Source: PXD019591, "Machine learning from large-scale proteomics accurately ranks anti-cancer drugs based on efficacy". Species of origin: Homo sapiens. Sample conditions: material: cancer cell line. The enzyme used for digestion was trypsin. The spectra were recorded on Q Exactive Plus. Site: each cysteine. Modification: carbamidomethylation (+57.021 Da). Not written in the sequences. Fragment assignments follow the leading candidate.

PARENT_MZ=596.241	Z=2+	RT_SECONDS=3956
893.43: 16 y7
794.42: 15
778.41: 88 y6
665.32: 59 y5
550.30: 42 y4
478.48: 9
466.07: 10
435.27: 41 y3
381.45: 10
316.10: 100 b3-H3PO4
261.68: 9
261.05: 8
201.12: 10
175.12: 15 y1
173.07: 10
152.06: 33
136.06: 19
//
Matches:
1. S(+79.97)MDIDDFIR 0.99
Calculated monoisotopic mass: 1190.4679 Da | Matched intensity: 73% | From protein: Dimethyladenosine transferase (DIMT1, Q9UNQ2) | Residues: 292-300 | Observed mass: 1190.467 Da